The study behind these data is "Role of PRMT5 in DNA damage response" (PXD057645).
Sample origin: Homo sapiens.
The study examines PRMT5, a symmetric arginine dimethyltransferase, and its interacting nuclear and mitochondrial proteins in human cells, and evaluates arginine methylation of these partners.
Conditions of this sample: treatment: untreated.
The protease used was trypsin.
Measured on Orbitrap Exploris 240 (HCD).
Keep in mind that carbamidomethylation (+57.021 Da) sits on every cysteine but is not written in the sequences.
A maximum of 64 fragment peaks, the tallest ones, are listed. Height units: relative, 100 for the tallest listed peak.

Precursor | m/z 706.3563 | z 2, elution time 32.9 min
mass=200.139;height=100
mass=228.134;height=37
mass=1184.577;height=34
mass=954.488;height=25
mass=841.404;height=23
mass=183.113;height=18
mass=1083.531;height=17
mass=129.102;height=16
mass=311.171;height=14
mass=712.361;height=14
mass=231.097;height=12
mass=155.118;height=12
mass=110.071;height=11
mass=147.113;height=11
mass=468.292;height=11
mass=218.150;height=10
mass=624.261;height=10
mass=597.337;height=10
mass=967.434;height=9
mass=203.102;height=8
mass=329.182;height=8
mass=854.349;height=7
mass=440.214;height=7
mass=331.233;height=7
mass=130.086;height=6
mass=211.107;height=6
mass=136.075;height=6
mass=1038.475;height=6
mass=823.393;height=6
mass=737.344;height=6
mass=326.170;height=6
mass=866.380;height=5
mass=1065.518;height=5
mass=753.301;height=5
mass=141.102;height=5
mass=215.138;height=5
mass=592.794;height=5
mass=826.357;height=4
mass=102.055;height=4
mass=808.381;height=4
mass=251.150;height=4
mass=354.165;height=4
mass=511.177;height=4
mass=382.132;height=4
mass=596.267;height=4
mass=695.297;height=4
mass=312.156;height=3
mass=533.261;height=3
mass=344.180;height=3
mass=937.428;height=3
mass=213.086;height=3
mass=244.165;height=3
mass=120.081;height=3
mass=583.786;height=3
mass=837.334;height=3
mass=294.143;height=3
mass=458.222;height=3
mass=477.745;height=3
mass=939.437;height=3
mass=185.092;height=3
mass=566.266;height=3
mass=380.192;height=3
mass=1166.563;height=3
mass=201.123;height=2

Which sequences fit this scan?
NLTELEDEHLAK
Reliability: 0.99
Lower-ranked matches: none

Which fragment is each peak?
imm E 102.055
imm H 110.071
y1-H2O+ 129.102
y1-NH3+ 130.086
y1+ 147.113
a2+ 200.139
y2-NH3+ 201.123
internal TE-CO 203.102
b2-NH3+ 211.107
internal TE-H2O 213.086
internal LT 215.138
y2+ 218.150
b2+ 228.134
internal TE 231.097
internal HL 251.150
b3-H2O+ 311.171
b3-NH3+ 312.156
internal LTE-H2O 326.170
b3+ 329.182
y3+ 331.233
internal LTE 344.180
internal EHL 380.192
internal DEH 382.132
b4-H2O+ 440.214
b4+ 458.222
y4+ 468.292
y8++ 477.745
internal EDEH 511.177
y9-H2O++ 533.261
y10-H2O++ 583.786
y10++ 592.794
y5+ 597.337
y6+ 712.361
y7-H2O+ 823.393
y7+ 841.404
y8+ 954.488
y9-H2O+ 1065.518
y9+ 1083.531
y10-H2O+ 1166.563
y10+ 1184.577

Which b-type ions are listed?
b2, b3 and b4.

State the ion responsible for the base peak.
The peak at m/z 200.139 is a2+: the first 2 residues (NL), charge 1+, minus CO.

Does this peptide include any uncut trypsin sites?
None were missed.